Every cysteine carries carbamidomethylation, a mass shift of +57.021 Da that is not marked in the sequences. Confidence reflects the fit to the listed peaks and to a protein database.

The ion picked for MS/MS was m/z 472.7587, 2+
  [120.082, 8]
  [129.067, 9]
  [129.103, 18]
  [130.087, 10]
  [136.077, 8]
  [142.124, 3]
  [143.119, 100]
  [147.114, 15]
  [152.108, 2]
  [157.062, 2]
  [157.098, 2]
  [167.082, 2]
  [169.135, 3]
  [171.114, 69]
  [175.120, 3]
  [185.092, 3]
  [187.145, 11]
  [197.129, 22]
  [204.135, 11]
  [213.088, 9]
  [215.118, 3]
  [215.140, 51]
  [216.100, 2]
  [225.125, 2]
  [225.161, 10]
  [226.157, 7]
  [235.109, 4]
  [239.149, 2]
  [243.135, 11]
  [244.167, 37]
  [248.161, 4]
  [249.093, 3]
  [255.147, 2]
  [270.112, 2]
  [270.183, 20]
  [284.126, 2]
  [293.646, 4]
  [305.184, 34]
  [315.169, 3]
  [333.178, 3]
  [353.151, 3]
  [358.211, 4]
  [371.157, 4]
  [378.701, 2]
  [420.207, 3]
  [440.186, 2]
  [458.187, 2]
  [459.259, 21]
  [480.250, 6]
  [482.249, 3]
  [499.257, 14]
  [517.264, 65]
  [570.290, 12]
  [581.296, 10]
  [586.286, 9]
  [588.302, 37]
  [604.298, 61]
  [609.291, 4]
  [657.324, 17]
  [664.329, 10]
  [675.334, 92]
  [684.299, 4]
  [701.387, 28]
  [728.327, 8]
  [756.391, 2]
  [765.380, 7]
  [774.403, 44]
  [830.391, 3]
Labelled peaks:
ion	m/z
a(2)	143.119
y(7)	675.334
b(2)	171.114
y(5)	517.264
y(6)	604.298
y(8)	774.403
y(3)	305.184
b(3)	270.183
y(1)-H2O	129.103
y(7)-H2O	657.324
y(1)	147.114
y(5)-H2O	499.257
y(1)-NH3	130.087
y(6)-H2O	586.286
int. PD	213.088
y(6)-H2O++	293.646
int. ASPD	371.157
y(2)	248.161
int. SP	185.092
y(4)	420.207
int. PDG	270.112
y(8)-H2O	756.391
y(8)-H2O++	378.701
int. SP-CO	157.098
int. SP-H2O	167.082
First choice: GLVASPDGTK (99%)
Formula: C40H69N11O15
Precursor error: +5.7 ppm
Share of listed intensity explained: 61%
Bonds covered: 8 of 9
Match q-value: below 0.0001
Residues whose order the peaks leave open: G1-L2

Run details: The sample derives from Arabidopsis thaliana. Sample details: strain: Col-0; genotype: wild type; material: seedlings (cotyledons); treatment: lincomycin; time: 6 days after sowing; extract: soluble protein fraction. Peptides were produced with trypsin as the protease. The measurements were made on Q Exactive.